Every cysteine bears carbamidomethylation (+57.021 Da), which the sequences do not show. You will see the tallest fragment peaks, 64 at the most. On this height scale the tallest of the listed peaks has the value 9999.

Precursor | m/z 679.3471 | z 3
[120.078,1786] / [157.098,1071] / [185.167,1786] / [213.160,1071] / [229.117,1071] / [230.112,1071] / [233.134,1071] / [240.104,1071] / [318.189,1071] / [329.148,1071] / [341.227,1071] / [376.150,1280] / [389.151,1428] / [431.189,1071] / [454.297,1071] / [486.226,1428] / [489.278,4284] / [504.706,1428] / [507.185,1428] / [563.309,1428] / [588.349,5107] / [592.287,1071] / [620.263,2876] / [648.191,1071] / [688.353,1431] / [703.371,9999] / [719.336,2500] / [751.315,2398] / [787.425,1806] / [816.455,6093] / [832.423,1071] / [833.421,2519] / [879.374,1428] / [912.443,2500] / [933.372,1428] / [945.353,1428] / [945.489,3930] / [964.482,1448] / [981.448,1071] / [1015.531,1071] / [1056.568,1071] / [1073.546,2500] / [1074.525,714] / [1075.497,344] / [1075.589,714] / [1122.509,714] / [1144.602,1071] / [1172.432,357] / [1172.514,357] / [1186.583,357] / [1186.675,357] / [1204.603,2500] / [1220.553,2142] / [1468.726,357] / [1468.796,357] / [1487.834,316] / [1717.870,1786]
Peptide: VLPYDMLMQELDVTNVR (99%)
PTMs: none; Formula: C89H146N22O28S2; Mass error: +3.7 ppm; Protein match: COP9 signalosome complex subunit 7 like (CEY00_Acc00429, A0A2R6S0L7); Location: 109-125; Species: Actinidia chinensis; Measured neutral mass: 2035.019 Da
Labelled peaks:
185.167 a2
213.160 b2
229.117 LD internal
376.150 PYD internal
389.151 MQE internal
489.278 y4
588.349 y5
703.371 y6
719.336 b6
751.315 PYDMLM internal
816.455 y7
832.423 b7
912.443 y15++
945.489 y8
1073.546 y9
1186.583 y10-H2O
1204.603 y10
1220.553 b10

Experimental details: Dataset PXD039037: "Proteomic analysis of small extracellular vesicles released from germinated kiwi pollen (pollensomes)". The sample was taken from Actinidia chinensis. EVs pelleted by ultracentrifugation (100000 g) from germination medium, lysed in RIPA, S-trap trypsin digestion, RP-HPLC (C18 microflow) on TripleTOF 6600+, data-dependent acquisition (Top 30). Sample conditions: material: extracellular vesicles from pollen; treatment: germinated pollen; medium: germination medium (10% sucrose, boric acid, calcium nitrate). Proteins were digested with trypsin. These spectra were measured on TripleTOF 6600.